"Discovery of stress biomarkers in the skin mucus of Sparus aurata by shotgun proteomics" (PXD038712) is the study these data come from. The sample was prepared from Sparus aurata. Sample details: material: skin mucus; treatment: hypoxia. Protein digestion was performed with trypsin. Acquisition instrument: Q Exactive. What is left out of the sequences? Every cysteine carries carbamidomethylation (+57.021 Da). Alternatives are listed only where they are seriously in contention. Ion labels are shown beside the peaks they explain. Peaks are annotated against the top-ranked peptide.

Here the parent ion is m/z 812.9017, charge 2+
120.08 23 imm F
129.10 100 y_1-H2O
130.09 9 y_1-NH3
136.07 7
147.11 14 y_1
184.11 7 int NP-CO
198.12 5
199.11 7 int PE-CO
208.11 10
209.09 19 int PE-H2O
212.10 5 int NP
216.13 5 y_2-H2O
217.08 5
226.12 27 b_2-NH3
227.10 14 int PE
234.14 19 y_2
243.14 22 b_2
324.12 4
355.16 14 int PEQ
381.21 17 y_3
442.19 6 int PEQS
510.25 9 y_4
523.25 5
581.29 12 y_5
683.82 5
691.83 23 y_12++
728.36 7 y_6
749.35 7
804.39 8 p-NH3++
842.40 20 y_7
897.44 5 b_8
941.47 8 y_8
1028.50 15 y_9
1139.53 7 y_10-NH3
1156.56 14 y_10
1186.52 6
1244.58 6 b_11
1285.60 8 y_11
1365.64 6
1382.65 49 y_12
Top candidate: KNPEQSVNFAEFSK, probability 99%
PTMs: none
Chemical formula: C72H109N19O24
Precursor mass error: -0.3 ppm
Intensity explained: 89%
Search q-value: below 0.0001
From protein: High mobility group protein B2 (hmgb2b, A0A671UKL0)
Residues: 30-43
Organism: Sparus aurata
Observed mass: 1623.789 Da
Residues whose order the peaks leave open: K1-N2